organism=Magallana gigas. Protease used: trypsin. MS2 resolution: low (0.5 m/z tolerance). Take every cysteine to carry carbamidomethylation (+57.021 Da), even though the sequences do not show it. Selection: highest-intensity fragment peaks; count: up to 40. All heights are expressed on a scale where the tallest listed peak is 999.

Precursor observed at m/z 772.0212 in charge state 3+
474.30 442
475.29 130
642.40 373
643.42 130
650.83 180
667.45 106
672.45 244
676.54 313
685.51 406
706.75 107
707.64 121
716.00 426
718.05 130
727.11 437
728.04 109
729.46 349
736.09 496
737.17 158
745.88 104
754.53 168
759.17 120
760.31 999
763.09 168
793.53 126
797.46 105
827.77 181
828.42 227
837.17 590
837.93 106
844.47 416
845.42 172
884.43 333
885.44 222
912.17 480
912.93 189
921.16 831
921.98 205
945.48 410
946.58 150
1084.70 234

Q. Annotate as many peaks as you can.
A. 474.30 = y4, 475.29 = y4 isotope, 642.40 = y6, 643.42 = y6 isotope, 667.45 = y12^2, 676.54 = b13-18^2, 685.51 = b13^2, 716.00 = y13^2, 729.46 = y7, 736.09 = b14^2, 793.53 = b15^2, 797.46 = b8, 837.17 = b16^2, 844.47 = y8, 845.42 = y8 isotope, 884.43 = b9, 912.17 = b18-18^2, 921.16 = b18^2, 945.48 = y9, 1084.70 = b21^2

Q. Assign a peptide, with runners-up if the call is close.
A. HTLAGTTDSPCDLTDSPAPTEK
How sure: 99%
Other candidates: nothing close

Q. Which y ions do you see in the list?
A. y4, y6, y7, y8, y9, y12 and y13.

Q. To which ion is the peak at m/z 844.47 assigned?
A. The identity of the m/z 844.47 peak is y8: the last 8 residues (DSPAPTEK), charge 1+.